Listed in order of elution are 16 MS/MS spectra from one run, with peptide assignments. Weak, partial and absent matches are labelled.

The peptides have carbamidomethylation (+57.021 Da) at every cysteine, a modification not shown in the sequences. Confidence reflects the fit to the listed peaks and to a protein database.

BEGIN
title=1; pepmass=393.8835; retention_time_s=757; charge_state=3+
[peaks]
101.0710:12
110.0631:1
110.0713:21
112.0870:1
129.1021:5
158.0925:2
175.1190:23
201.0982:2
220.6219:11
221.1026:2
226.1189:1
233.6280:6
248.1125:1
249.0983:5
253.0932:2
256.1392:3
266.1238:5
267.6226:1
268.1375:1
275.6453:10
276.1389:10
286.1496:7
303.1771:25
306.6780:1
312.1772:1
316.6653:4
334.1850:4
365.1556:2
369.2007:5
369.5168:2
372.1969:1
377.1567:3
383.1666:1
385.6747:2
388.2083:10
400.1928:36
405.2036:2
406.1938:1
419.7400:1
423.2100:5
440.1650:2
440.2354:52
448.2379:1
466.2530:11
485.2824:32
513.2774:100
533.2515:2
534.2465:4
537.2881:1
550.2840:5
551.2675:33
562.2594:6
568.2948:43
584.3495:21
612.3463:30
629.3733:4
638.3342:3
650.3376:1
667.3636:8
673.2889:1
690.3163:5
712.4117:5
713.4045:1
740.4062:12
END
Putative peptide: (+42.01)-GRSGLVQHQR [85%]
Mods: acetylation on the N-terminus
Monoisotopic mass: 1178.6269 Da
Observed mass: 1178.629 Da
Explained peaks: 175.1190 y1; 303.1771 y2; 440.2354 y3; 220.6219 y3 2+; 568.2948 y4; 667.3636 y5; 334.1850 y5 2+; 256.1392 b2; 400.1928 b4; 513.2774 b5; 612.3463 b6; 306.6780 b6 2+; 740.4062 b7; 158.0925 y1-NH3; 286.1496 y2-NH3; 423.2100 y3-NH3; 550.2840 y4-H2O; 551.2675 y4-NH3; 276.1389 y4-NH3 2+; 650.3376 y5-NH3; 383.1666 b4-NH3; 372.1969 a4; 485.2824 a5; 584.3495 a6; 712.4117 a7; 388.2083 p-NH3 3+; 266.1238 internal QH; 101.0710 Imm-Q; 110.0713 Imm-H; 112.0870 Imm-R-NH3; 713.4045 a7 13C

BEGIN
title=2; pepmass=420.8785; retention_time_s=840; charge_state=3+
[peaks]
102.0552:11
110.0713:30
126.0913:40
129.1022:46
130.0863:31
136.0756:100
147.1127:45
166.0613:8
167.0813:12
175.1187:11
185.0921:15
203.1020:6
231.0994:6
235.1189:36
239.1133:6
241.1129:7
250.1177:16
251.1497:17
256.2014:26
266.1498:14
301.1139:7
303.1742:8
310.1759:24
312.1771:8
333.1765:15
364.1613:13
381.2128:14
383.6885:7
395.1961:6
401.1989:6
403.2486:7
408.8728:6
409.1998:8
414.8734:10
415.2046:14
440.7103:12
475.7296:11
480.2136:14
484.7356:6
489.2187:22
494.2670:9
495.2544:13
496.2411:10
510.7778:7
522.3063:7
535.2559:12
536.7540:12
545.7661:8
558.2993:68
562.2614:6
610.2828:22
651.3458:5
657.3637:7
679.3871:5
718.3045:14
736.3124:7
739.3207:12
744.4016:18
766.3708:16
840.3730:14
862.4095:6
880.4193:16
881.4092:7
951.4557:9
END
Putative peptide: (+42.01)-KIHTEDNAYK [85%]
Mods: acetylation on the N-terminus
Monoisotopic mass: 1259.6146 Da
Observed mass: 1259.614 Da
Explained peaks: 147.1127 y1; 310.1759 y2; 381.2128 y3; 495.2544 y4; 610.2828 y5; 739.3207 y6; 840.3730 y7; 489.2187 y8 2+; 545.7661 y9 2+; 522.3063 b4; 651.3458 b5; 766.3708 b6; 383.6885 b6 2+; 880.4193 b7; 440.7103 b7 2+; 951.4557 b8; 129.1022 y1-H2O; 130.0863 y1-NH3; 480.2136 y8-H2O 2+; 536.7540 y9-H2O 2+; 403.2486 b3-H2O; 862.4095 b7-H2O; 256.2014 a2; 414.8734 p-H2O 3+; 415.2046 p-NH3 3+; 203.1020 internal TE-CO; 231.0994 internal TE; 239.1133 internal HT; 251.1497 internal IH; 301.1139 internal DNA; 102.0552 Imm-E; 110.0713 Imm-H; 136.0756 Imm-Y; 881.4092 b7 13C

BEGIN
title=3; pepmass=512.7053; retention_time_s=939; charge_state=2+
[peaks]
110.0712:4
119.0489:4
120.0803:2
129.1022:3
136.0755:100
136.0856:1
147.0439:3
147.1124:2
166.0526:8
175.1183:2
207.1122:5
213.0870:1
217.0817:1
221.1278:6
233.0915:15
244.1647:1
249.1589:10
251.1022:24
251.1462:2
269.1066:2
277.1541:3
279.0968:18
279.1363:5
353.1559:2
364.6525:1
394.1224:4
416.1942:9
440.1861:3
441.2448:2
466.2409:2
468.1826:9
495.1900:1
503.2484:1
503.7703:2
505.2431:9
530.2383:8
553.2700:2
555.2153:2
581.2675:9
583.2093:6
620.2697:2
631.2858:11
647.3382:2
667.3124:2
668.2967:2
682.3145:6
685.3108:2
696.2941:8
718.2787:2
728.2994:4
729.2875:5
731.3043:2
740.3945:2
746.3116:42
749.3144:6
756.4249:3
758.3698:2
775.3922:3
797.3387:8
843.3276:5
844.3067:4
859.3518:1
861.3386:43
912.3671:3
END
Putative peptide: YDDTNHIM(+15.99) [99%]
Mods: oxidation on M8
Monoisotopic mass: 1023.3968 Da
Observed mass: 1023.396 Da
Explained peaks: 166.0526 y1; 279.1363 y2; 416.1942 y3; 530.2383 y4; 631.2858 y5; 746.3116 y6; 861.3386 y7; 279.0968 b2; 394.1224 b3; 859.3518 b7; 466.2409 y4-CH4SO; 682.3145 y6-CH4SO; 728.2994 y6-H2O; 729.2875 y6-NH3; 364.6525 y6-H2O 2+; 797.3387 y7-CH4SO; 843.3276 y7-H2O; 844.3067 y7-NH3; 251.1022 a2; 217.0817 internal DT; 251.1462 internal HI; 353.1559 internal TNH; 468.1826 internal DTNH; 110.0712 Imm-H; 136.0755 Imm-Y

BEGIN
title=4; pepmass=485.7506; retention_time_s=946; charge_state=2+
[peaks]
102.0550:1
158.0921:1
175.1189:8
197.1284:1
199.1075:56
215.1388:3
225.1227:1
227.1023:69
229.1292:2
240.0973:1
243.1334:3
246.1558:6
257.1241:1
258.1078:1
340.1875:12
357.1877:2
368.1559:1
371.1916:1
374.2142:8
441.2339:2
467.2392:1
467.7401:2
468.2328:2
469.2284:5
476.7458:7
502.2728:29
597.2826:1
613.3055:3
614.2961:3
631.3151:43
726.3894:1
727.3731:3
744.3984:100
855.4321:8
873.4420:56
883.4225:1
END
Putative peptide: PELEQQAR [99%]
Mods: none
Monoisotopic mass: 969.4880 Da
Observed mass: 969.487 Da
Explained peaks: 175.1189 y1; 246.1558 y2; 374.2142 y3; 502.2728 y4; 631.3151 y5; 744.3984 y6; 873.4420 y7; 227.1023 b2; 340.1875 b3; 469.2284 b4; 597.2826 b5; 158.0921 y1-NH3; 229.1292 y2-NH3; 357.1877 y3-NH3; 613.3055 y5-H2O; 726.3894 y6-H2O; 727.3731 y6-NH3; 855.4321 y7-H2O; 199.1075 a2; 441.2339 a4; 476.7458 p-H2O 2+; 215.1388 internal EL-CO; 225.1227 internal EL-H2O; 240.0973 internal EQ-H2O; 243.1334 internal EL; 257.1241 internal QQ; 258.1078 internal EQ; 371.1916 internal LEQ; 102.0550 Imm-E

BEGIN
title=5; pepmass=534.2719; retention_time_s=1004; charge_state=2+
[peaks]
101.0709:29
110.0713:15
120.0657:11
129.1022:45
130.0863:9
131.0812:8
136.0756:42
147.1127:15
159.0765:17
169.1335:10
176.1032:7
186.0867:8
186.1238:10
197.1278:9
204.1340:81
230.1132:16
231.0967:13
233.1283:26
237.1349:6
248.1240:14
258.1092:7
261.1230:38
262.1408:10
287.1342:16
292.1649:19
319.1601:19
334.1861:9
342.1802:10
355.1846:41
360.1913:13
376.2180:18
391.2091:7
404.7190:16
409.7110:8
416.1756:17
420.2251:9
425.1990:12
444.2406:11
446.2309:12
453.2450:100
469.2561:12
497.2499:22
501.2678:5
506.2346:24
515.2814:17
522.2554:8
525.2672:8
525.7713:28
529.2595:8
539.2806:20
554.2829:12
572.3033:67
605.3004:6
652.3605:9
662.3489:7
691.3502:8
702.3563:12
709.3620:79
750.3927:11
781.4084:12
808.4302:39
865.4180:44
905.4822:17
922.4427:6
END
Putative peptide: TGQEIYKQT [99%]
Mods: none
Monoisotopic mass: 1066.5295 Da
Observed mass: 1066.529 Da
Explained peaks: 120.0657 y1; 248.1240 y2; 376.2180 y3; 539.2806 y4; 652.3605 y5; 781.4084 y6; 391.2091 y6 2+; 159.0765 b2; 287.1342 b3; 416.1756 b4; 529.2595 b5; 230.1132 y2-H2O; 231.0967 y2-NH3; 522.2554 y4-NH3; 446.2309 y7-H2O 2+; 131.0812 a2; 501.2678 a5; 525.2672 p-H2O 2+; 420.2251 internal YKQ; 101.0709 Imm-Q; 136.0756 Imm-Y

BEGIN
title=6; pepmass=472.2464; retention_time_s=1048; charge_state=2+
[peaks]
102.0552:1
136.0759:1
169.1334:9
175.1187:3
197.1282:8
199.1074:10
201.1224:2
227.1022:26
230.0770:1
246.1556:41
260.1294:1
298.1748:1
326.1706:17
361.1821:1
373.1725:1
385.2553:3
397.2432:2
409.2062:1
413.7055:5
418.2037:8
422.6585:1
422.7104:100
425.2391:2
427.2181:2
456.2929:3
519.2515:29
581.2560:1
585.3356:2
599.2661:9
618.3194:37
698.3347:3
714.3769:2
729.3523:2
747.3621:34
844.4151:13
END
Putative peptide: VPEVTGDAR [99%]
Mods: none
Monoisotopic mass: 942.4771 Da
Observed mass: 942.478 Da
Explained peaks: 175.1187 y1; 246.1556 y2; 361.1821 y3; 418.2037 y4; 519.2515 y5; 260.1294 y5 2+; 618.3194 y6; 747.3621 y7; 844.4151 y8; 422.7104 y8 2+; 197.1282 b2; 326.1706 b3; 425.2391 b4; 698.3347 b7; 729.3523 y7-H2O; 413.7055 y8-H2O 2+; 169.1334 a2; 298.1748 a3; 397.2432 a4; 199.1074 internal PE-CO; 201.1224 internal VT; 227.1022 internal PE; 373.1725 internal VTGD; 427.2181 internal PEVT; 599.2661 internal PEVTGD; 102.0552 Imm-E

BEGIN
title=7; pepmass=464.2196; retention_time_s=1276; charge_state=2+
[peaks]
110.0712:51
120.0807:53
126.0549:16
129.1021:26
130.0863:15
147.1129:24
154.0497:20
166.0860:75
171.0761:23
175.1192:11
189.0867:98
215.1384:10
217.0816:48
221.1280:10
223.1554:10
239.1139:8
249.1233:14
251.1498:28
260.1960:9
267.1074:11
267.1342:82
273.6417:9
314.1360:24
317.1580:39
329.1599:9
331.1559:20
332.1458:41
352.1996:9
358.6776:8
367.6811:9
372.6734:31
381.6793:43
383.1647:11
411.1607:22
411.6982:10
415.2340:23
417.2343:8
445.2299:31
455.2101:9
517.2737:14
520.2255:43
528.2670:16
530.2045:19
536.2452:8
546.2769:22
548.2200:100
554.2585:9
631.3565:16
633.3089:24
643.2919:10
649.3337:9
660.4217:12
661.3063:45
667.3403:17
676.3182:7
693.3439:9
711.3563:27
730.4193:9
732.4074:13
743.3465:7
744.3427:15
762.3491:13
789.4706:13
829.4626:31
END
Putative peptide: SEGHHITF [98%]
Mods: none
Monoisotopic mass: 926.4246 Da
Observed mass: 926.425 Da
Explained peaks: 166.0860 y1; 267.1342 y2; 517.2737 y4; 711.3563 y6; 217.0816 b2; 411.1607 b4; 548.2200 b5; 661.3063 b6; 331.1559 b6 2+; 762.3491 b7; 381.6793 b7 2+; 249.1233 y2-H2O; 693.3439 y6-H2O; 411.6982 y7-H2O 2+; 530.2045 b5-H2O; 643.2919 b6-H2O; 744.3427 b7-H2O; 372.6734 b7-H2O 2+; 189.0867 a2; 383.1647 a4; 520.2255 a5; 633.3089 a6; 455.2101 p-H2O 2+; 215.1384 internal IT; 223.1554 internal HI-CO; 251.1498 internal HI; 332.1458 internal GHH; 352.1996 internal HIT; 445.2299 internal GHHI; 110.0712 Imm-H; 120.0807 Imm-F

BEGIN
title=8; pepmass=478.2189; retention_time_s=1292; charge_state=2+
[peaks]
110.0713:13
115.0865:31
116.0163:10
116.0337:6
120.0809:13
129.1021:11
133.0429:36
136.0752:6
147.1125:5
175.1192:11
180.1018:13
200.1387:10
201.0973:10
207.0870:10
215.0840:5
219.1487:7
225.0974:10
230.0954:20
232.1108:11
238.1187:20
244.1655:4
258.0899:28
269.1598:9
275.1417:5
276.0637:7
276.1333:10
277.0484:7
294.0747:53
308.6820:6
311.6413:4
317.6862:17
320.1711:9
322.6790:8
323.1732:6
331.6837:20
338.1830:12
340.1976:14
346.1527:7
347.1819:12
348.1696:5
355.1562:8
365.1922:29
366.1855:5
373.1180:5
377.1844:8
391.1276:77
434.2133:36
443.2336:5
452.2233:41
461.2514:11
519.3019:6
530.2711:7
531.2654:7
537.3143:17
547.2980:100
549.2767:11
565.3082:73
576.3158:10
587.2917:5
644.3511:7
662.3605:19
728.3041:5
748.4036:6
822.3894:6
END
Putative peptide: NIHSLPCD [99%]
Mods: only the fixed ones
Monoisotopic mass: 954.4229 Da
Observed mass: 954.423 Da
Explained peaks: 294.0747 y2; 391.1276 y3; 728.3041 y6; 365.1922 b3; 452.2233 b4; 565.3082 b5; 662.3605 b6; 331.6837 b6 2+; 822.3894 b7; 116.0337 y1-H2O; 276.0637 y2-H2O; 373.1180 y3-H2O; 347.1819 b3-H2O; 348.1696 b3-NH3; 434.2133 b4-H2O; 547.2980 b5-H2O; 644.3511 b6-H2O; 322.6790 b6-H2O 2+; 323.1732 b6-NH3 2+; 200.1387 a2; 537.3143 a5; 207.0870 internal HS-H2O; 225.0974 internal HS; 230.0954 internal PC-CO; 258.0899 internal PC; 320.1711 internal IHS-H2O; 338.1830 internal IHS; 110.0713 Imm-H; 133.0429 Imm-C(cam)

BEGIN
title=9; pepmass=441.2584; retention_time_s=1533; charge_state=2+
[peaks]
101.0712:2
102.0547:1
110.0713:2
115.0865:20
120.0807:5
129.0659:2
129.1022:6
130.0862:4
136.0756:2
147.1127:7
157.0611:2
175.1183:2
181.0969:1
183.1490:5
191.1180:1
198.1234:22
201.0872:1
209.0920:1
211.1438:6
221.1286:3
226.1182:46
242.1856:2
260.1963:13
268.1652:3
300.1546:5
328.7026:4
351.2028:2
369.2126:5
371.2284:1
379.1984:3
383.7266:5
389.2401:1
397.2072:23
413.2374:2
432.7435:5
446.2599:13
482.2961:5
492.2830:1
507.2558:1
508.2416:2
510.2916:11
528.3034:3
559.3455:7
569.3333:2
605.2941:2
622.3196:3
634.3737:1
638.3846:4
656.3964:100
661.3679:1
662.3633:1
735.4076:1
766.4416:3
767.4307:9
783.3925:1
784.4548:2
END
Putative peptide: PQPLGELK [99%]
Mods: none
Monoisotopic mass: 880.5018 Da
Observed mass: 880.502 Da
Explained peaks: 147.1127 y1; 260.1963 y2; 389.2401 y3; 446.2599 y4; 559.3455 y5; 656.3964 y6; 328.7026 y6 2+; 784.4548 y7; 226.1182 b2; 622.3196 b6; 735.4076 b7; 129.1022 y1-H2O; 130.0862 y1-NH3; 242.1856 y2-H2O; 371.2284 y3-H2O; 638.3846 y6-H2O; 766.4416 y7-H2O; 767.4307 y7-NH3; 383.7266 y7-H2O 2+; 209.0920 b2-NH3; 605.2941 b6-NH3; 198.1234 a2; 432.7435 p-NH3 2+; 183.1490 internal PL-CO; 211.1438 internal PL; 268.1652 internal PLG; 300.1546 internal LGE; 397.2072 internal PLGE; 413.2374 internal LGEL; 510.2916 internal PLGEL; 101.0712 Imm-Q; 102.0547 Imm-E

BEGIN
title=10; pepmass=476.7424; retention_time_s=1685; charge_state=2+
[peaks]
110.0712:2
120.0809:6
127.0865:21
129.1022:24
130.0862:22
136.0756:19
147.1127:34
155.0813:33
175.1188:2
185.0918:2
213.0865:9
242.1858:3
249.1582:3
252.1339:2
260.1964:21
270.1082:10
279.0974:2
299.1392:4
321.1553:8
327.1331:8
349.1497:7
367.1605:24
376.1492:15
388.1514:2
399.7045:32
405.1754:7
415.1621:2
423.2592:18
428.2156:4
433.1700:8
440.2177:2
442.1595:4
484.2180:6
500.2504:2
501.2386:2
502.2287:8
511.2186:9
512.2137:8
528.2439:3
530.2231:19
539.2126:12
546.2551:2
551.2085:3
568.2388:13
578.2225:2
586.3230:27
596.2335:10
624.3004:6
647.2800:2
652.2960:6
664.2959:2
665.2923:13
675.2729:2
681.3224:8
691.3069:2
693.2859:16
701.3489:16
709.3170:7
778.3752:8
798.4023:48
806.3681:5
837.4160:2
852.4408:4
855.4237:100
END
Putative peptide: PGPDYYLK [99%]
Mods: none
Monoisotopic mass: 951.4702 Da
Observed mass: 951.470 Da
Explained peaks: 147.1127 y1; 260.1964 y2; 423.2592 y3; 586.3230 y4; 701.3489 y5; 798.4023 y6; 399.7045 y6 2+; 855.4237 y7; 428.2156 y7 2+; 155.0813 b2; 252.1339 b3; 367.1605 b4; 530.2231 b5; 693.2859 b6; 806.3681 b7; 129.1022 y1-H2O; 130.0862 y1-NH3; 242.1858 y2-H2O; 837.4160 y7-H2O; 349.1497 b4-H2O; 512.2137 b5-H2O; 675.2729 b6-H2O; 127.0865 a2; 502.2287 a5; 665.2923 a6; 778.3752 a7; 185.0918 internal PD-CO; 213.0865 internal PD; 270.1082 internal GPD; 279.0974 internal DY; 299.1392 internal YY-CO; 327.1331 internal YY; 376.1492 internal PDY; 433.1700 internal GPDY; 440.2177 internal YYL; 442.1595 internal DYY; 539.2126 internal PDYY; 652.2960 internal PDYYL; 136.0756 Imm-Y

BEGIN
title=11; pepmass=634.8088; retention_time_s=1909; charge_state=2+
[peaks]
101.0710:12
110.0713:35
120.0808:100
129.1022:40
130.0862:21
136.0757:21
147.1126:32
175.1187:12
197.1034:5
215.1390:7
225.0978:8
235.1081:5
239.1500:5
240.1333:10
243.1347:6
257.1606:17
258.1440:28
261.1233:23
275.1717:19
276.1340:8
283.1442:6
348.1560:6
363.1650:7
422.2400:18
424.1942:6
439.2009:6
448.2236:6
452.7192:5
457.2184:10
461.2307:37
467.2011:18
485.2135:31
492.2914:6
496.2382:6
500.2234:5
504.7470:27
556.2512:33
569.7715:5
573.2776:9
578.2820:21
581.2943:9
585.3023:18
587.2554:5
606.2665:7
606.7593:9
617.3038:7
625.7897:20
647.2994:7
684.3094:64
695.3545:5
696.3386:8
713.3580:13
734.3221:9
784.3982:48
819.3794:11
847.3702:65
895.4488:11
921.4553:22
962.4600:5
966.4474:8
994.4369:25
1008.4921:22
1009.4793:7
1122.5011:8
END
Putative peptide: (+42.01)-AFSHAQYFQK [90%]
Mods: acetylation on the N-terminus
Monoisotopic mass: 1267.5986 Da
Observed mass: 1267.603 Da
Explained peaks: 147.1126 y1; 275.1717 y2; 422.2400 y3; 585.3023 y4; 713.3580 y5; 784.3982 y6; 921.4553 y7; 461.2307 y7 2+; 1008.4921 y8; 504.7470 y8 2+; 578.2820 y9 2+; 261.1233 b2; 348.1560 b3; 485.2135 b4; 556.2512 b5; 684.3094 b6; 847.3702 b7; 424.1942 b7 2+; 994.4369 b8; 1122.5011 b9; 129.1022 y1-H2O; 130.0862 y1-NH3; 257.1606 y2-H2O; 258.1440 y2-NH3; 696.3386 y5-NH3; 452.7192 y7-NH3 2+; 496.2382 y8-NH3 2+; 569.7715 y9-NH3 2+; 467.2011 b4-H2O; 457.2184 a4; 819.3794 a7; 966.4474 a8; 197.1034 internal SH-CO; 225.0978 internal SH; 235.1081 internal FS; 276.1340 internal FQ; 363.1650 internal AQY; 439.2009 internal QYF; 500.2234 internal HAQY; 101.0710 Imm-Q; 110.0713 Imm-H; 120.0808 Imm-F; 136.0757 Imm-Y; 1009.4793 y8 13C

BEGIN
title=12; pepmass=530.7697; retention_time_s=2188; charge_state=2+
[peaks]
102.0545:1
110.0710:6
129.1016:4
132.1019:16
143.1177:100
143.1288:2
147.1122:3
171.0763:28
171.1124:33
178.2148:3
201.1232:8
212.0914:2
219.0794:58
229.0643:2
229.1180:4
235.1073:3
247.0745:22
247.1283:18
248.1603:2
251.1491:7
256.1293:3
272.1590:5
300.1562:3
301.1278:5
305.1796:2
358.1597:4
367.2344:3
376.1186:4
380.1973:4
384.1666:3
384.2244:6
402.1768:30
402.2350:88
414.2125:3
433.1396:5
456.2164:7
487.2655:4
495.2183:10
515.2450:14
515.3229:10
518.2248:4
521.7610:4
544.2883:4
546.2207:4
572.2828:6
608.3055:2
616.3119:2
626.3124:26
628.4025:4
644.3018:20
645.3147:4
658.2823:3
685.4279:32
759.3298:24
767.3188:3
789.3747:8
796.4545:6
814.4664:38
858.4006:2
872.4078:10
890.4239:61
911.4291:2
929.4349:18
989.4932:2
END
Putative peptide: AVTYHLEDL [99%]
Mods: none
Monoisotopic mass: 1059.5237 Da
Observed mass: 1059.525 Da
Explained peaks: 132.1019 y1; 247.1283 y2; 626.3124 y5; 789.3747 y6; 890.4239 y7; 989.4932 y8; 171.1124 b2; 272.1590 b3; 572.2828 b5; 929.4349 b8; 229.1180 y2-H2O; 358.1597 y3-H2O; 608.3055 y5-H2O; 872.4078 y7-H2O; 911.4291 b8-H2O; 456.2164 b8-H2O 2+; 143.1177 a2; 544.2883 a5; 521.7610 p-H2O 2+; 201.1232 internal VT; 251.1491 internal HL; 301.1278 internal YH; 380.1973 internal HLE; 384.1666 internal TYH-H2O; 402.1768 internal TYH; 414.2125 internal YHL; 495.2183 internal HLED; 102.0545 Imm-E; 110.0710 Imm-H
Likely also present: DMEGLIPGTK (2+, m/z 530.77): 147.1122 y1; 247.0745 b2; 248.1603 y2; 305.1796 y3; 376.1186 b3; 402.2350 y4; 433.1396 b4; 515.3229 y5; 546.2207 b5; 628.4025 y6; 685.4279 y7; 814.4664 y8

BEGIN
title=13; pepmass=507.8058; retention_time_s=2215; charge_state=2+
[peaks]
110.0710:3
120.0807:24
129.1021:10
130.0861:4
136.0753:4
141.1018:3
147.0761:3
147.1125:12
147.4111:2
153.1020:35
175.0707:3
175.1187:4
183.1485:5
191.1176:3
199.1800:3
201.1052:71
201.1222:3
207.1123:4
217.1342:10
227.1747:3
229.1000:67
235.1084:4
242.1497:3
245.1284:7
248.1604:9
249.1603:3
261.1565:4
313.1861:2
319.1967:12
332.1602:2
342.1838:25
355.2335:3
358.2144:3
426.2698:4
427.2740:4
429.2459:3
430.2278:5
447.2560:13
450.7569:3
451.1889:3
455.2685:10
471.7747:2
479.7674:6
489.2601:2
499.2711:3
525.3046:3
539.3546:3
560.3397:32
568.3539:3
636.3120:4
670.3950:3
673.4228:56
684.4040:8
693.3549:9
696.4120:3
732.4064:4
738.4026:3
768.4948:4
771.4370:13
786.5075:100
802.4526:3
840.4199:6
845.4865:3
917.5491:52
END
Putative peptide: PMILLQATK [99%]
Mods: none
Monoisotopic mass: 1013.5943 Da
Observed mass: 1013.597 Da
Explained peaks: 147.1125 y1; 248.1604 y2; 319.1967 y3; 447.2560 y4; 560.3397 y5; 673.4228 y6; 786.5075 y7; 917.5491 y8; 229.1000 b2; 342.1838 b3; 455.2685 b4; 568.3539 b5; 696.4120 b6; 129.1021 y1-H2O; 130.0861 y1-NH3; 429.2459 y4-H2O; 430.2278 y4-NH3; 768.4948 y7-H2O; 201.1052 a2; 427.2740 a4; 199.1800 internal IL-CO; 217.1342 internal MI-CO; 227.1747 internal IL; 242.1497 internal LQ; 245.1284 internal MI; 313.1861 internal LQA; 355.2335 internal LLQ; 358.2144 internal MIL; 426.2698 internal LLQA; 249.1603 y2 13C

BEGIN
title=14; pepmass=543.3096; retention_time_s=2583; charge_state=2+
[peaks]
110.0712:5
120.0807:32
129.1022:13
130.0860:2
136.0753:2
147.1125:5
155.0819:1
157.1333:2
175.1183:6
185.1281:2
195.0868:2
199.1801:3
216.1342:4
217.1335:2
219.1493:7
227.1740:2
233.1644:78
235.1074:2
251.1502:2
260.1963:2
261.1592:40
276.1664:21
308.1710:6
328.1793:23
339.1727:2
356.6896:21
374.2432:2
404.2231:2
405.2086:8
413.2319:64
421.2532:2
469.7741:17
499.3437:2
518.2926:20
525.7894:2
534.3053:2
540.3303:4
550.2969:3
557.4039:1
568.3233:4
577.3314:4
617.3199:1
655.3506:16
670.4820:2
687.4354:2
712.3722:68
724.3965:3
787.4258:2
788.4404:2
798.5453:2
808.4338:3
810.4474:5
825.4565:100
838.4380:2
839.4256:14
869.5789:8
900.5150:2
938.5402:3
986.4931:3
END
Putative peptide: FILGHLETR [99%]
Mods: none
Monoisotopic mass: 1084.6029 Da
Observed mass: 1084.605 Da
Explained peaks: 175.1183 y1; 276.1664 y2; 405.2086 y3; 518.2926 y4; 655.3506 y5; 328.1793 y5 2+; 712.3722 y6; 356.6896 y6 2+; 825.4565 y7; 413.2319 y7 2+; 938.5402 y8; 469.7741 y8 2+; 261.1592 b2; 374.2432 b3; 568.3233 b5; 810.4474 b7; 808.4338 y7-NH3; 404.2231 y7-H2O 2+; 233.1644 a2; 540.3303 a5; 534.3053 p-H2O 2+; 195.0868 internal GH; 199.1801 internal IL-CO; 227.1740 internal IL; 251.1502 internal HL; 308.1710 internal LGH; 421.2532 internal ILGH; 110.0712 Imm-H; 120.0807 Imm-F

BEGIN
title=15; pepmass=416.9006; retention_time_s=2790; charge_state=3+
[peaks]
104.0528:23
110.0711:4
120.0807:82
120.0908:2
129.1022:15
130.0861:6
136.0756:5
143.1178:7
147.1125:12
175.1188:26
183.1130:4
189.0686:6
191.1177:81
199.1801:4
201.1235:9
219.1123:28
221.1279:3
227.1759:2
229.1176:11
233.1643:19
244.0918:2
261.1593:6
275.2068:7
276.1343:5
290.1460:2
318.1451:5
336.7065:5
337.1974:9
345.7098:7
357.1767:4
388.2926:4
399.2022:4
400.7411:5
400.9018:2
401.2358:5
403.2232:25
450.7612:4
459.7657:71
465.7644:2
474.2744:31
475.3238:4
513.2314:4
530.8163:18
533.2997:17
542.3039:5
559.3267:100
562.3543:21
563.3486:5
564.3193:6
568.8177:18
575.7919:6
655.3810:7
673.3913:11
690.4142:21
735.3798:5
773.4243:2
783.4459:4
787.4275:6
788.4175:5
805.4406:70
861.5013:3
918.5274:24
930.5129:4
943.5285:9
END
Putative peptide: MGIFQLLRDR [90%]
Mods: none
Monoisotopic mass: 1247.6809 Da
Observed mass: 1247.680 Da
Explained peaks: 175.1188 y1; 290.1460 y2; 559.3267 y4; 336.7065 y5 2+; 400.7411 y6 2+; 474.2744 y7 2+; 530.8163 y8 2+; 189.0686 b2; 542.3039 y4-NH3; 655.3810 y5-NH3; 783.4459 y6-NH3; 930.5129 y7-NH3; 465.7644 y7-NH3 2+; 104.0528 Imm-M; 120.0807 Imm-F; 401.2358 y6 2+ 13C

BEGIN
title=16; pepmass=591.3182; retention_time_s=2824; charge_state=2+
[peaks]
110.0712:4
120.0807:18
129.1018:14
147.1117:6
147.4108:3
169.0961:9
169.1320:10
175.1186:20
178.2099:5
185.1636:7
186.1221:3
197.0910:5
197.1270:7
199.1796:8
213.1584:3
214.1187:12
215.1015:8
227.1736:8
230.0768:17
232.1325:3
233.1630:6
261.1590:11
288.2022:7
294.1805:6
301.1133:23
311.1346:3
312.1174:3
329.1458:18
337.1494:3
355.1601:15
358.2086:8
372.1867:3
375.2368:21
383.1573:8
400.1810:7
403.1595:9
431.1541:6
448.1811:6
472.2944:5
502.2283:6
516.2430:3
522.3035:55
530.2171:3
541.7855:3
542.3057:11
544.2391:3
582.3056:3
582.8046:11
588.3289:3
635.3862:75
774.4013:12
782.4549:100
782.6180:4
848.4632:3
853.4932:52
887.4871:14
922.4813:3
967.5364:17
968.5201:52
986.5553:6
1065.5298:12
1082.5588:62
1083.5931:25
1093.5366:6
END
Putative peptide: VNN(+0.98)AFLFSIR [75%]; alternatively VN(+0.98)NAFLFSIR [25%]
Observed mass: 1180.622 Da
Explained peaks (top candidate): 175.1186 y1; 288.2022 y2; 375.2368 y3; 522.3035 y4; 635.3862 y5; 782.4549 y6; 853.4932 y7; 968.5201 y8; 1082.5588 y9; 541.7855 y9 2+; 214.1187 b2; 329.1458 b3; 400.1810 b4; 358.2086 y3-NH3; 1065.5298 y9-NH3; 197.0910 b2-NH3; 311.1346 b3-H2O; 312.1174 b3-NH3; 383.1573 b4-NH3; 186.1221 a2; 372.1867 a4; 582.8046 p-NH3 2+; 230.0768 internal NN(+0.98); 233.1630 internal FL-CO; 261.1590 internal FL; 301.1133 internal NN(+0.98)A; 448.1811 internal NN(+0.98)AF; 120.0807 Imm-F

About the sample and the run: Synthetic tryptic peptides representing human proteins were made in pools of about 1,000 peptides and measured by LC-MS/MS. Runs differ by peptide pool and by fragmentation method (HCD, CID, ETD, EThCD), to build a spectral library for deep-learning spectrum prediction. Tandem mass spectra were obtained on Orbitrap Fusion ETD by means of HCD fragmentation. Source: synthetic peptides.